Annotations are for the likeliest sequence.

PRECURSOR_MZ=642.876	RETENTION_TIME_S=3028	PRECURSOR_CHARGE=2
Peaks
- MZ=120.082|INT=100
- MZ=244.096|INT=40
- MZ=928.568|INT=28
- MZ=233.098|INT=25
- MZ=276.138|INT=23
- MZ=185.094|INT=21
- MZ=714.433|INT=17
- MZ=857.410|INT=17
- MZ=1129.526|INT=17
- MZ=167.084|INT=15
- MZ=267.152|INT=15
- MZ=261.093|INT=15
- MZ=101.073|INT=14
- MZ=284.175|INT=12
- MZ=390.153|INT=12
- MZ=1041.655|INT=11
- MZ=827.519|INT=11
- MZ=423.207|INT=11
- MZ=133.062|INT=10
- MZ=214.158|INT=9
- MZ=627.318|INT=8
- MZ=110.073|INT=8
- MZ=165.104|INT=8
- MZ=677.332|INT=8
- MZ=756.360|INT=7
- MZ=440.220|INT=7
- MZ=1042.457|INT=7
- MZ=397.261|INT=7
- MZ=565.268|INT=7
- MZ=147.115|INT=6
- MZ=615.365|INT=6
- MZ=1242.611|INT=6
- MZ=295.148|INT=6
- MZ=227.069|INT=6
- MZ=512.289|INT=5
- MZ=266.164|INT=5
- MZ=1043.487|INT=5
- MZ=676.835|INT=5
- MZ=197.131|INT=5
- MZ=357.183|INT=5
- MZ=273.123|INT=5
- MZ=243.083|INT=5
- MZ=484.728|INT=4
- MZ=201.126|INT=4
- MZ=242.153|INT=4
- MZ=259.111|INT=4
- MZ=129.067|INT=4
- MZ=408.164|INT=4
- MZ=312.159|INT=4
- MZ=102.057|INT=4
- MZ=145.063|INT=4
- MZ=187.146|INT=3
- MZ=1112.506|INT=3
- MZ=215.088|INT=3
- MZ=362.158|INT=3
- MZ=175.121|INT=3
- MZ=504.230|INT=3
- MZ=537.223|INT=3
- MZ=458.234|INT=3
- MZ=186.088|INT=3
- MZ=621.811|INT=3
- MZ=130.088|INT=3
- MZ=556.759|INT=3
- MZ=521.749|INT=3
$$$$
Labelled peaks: 175.121 y1 +R, 615.365 y5, 714.433 y6 +V, 827.519 y7 +I, 928.568 y8 +T, 1041.655 y9 +I, 244.096 b2 +DQ, 357.183 b3 +I, 458.234 b4 +T, 227.069 b2-NH3, 440.220 b4-H2O, 101.073 imm(Q)
Top candidate: DQITIVNNVIR
Probability: 99%
Formula: C55H97N17O18; Share of listed intensity explained: 24%; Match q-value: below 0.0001; Observed mass: 1283.737 Da
Probable second peptide in the scan: EMFFQISGQTEDDLHK, 3+, precursor 642.30. Ions: 147.115 y1, 261.093 b2, 284.175 y2, 397.261 y3, 408.164 b3, 512.289 y4, 627.318 y5, 756.360 y6, 857.410 y7, 1129.526 y10, 1242.611 y11

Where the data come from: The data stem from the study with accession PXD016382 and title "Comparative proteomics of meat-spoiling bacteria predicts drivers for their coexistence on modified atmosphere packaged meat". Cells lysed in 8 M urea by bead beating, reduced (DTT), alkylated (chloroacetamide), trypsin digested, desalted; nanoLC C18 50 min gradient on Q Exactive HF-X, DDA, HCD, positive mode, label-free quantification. Proteins were subjected to digestion with trypsin. Instrument: Q Exactive HF-X (fragmentation by HCD).